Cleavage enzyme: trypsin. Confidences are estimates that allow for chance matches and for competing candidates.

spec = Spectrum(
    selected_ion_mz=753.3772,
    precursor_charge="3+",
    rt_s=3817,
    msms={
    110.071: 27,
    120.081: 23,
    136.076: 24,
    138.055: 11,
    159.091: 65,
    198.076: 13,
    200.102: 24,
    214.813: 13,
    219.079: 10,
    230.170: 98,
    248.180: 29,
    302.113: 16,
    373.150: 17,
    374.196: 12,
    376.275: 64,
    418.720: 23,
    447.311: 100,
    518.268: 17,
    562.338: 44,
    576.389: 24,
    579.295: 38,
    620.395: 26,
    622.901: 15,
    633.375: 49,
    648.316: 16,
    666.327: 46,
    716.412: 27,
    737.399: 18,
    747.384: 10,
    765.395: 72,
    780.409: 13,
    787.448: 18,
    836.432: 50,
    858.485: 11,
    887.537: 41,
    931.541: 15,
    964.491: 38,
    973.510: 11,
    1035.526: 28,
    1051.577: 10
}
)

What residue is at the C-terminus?
K = lysine.

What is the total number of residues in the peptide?
Length: 17 residues.

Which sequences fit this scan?
(tmt)-SFDSVAQAWDAAM(ox)ADAK(tmt)
Match probability: 99%
Alternatives: none found

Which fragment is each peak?
  120.081 immonium F
  159.091 immonium W
  200.102 internal AQ
  219.079 internal AM(ox)
  230.170 whole tag
  302.113 internal WD
  373.150 internal AWD
  376.275 y1
  447.311 y2
  562.338 y3
  579.295 b3
  633.375 y4
  648.316 b4-18
  666.327 b4
  716.412 y5-64
  737.399 a5
  765.395 b5
  780.409 y5
  787.448 y6-64
  836.432 b6
  858.485 y7-64
  964.491 b7
  973.510 y8-64
  1035.526 b8